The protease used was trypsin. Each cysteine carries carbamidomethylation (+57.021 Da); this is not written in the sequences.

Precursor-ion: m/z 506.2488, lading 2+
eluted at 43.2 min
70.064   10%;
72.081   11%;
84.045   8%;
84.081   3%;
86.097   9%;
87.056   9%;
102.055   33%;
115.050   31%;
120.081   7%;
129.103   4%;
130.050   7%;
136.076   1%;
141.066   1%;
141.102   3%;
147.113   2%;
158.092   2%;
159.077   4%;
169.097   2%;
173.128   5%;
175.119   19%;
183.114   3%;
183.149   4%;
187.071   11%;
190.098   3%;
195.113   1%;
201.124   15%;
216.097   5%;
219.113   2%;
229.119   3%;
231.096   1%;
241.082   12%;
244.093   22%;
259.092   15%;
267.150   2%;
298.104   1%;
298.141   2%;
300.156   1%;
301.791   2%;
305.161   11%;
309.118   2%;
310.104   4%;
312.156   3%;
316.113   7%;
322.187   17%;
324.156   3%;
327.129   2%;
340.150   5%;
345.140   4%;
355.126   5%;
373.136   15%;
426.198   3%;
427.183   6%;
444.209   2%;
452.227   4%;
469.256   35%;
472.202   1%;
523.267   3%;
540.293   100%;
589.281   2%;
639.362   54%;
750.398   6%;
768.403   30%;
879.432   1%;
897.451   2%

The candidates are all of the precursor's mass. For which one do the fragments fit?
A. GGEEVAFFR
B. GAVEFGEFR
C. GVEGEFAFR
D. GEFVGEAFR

Answer A: GGEEVAFFR. How many b and y ions does each candidate match? 11 for A, 2 for B, 4 for C and 3 for D.

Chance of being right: 99%
Explained peaks: immonium V 72.081; immonium E-H2O 84.045; a2 87.056; immonium E 102.055; b2 115.050; immonium F 120.081; y1-NH3 158.092; int(GE-CO) 159.077; y1 175.119; int(GE) 187.071; int(EV-CO) 201.124; a3 216.097; int(AF) 219.113; int(EV) 229.119; int(EE-CO) 231.096; int(EE-H2O) 241.082; b3 244.093; int(EE) 259.092; int(GEE-H2O) 298.104; int(EVA) 300.156; y2-NH3 305.161; int(GEE) 316.113; y2 322.187; a4 345.140; b4-H2O 355.126; b4 373.136; a5 444.209; y3-NH3 452.227; y3 469.256; b5 472.202; y4-NH3 523.267; y4 540.293; y5 639.362; y6-H2O 750.398; y6 768.403; y7-H2O 879.432; y7 897.451